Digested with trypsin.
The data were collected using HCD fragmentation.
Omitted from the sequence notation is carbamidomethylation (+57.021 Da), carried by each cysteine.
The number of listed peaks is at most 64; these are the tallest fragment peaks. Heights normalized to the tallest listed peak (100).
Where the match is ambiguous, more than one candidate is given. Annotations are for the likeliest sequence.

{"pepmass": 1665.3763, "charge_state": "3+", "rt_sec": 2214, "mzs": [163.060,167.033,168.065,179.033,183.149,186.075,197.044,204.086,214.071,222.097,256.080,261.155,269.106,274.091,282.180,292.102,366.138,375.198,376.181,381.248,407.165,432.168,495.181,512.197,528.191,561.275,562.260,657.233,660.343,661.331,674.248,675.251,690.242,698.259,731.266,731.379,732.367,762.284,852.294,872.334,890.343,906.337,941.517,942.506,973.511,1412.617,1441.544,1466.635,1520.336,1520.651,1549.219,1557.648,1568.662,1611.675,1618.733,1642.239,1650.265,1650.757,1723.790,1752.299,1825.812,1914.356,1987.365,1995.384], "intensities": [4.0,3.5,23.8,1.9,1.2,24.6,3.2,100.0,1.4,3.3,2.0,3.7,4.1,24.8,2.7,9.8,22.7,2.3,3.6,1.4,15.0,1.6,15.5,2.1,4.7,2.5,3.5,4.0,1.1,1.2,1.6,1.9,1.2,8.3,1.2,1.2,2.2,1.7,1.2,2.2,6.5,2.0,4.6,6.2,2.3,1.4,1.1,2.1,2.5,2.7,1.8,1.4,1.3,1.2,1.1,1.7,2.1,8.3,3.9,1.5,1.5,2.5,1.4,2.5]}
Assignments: none made
ID: not identified
Measured neutral mass: 4993.107 Da